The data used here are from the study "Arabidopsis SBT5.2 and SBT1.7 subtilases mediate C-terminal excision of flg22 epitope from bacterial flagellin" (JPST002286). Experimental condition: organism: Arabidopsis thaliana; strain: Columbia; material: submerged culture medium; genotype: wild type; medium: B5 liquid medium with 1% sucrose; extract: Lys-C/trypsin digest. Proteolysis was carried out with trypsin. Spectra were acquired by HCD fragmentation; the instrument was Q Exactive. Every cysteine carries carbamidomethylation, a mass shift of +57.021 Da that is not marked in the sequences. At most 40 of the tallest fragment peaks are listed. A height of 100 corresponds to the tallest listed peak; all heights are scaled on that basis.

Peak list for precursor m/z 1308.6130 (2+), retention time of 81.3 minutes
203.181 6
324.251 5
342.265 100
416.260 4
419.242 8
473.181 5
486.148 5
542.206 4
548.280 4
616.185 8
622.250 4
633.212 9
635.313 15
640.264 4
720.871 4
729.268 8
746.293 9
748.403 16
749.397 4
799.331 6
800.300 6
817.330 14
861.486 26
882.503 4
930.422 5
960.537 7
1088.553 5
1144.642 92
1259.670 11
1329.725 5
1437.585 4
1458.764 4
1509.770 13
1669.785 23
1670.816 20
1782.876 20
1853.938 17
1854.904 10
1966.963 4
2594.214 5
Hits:
1) CNNGGFLAICSYDPSVILSERPF (99%)
PTMs: only the fixed ones; Theoretical neutral mass: 2615.2148 Da; Mass error: -1.3 ppm; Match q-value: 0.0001; Protein: (thale cress) hypothetical protein (At4g07820, A0A654FMC7); Protein positions: 138-160; Measured neutral mass: 2615.211 Da; Stretches of unproven order: C1-F6, S11-Y12, P14-S15, R21-F23
What each peak is: 419.242 [y3 +RPF], 548.280 [y4 +E], 635.313 [y5 +S], 748.403 [y6 +L], 861.486 [y7 +I], 960.537 [y8 +V], 1144.642 [y10 +PS], 1259.670 [y11 +D], 1509.770 [y13 +SY], 1669.785 [y14 +C], 1782.876 [y15 +I], 1853.938 [y16 +A], 1966.963 [y17 +L], 486.148 [b5-NH3], 633.212 [b6-NH3], 746.293 [b7-NH3], 817.330 [b8-NH3], 930.422 [b9-NH3]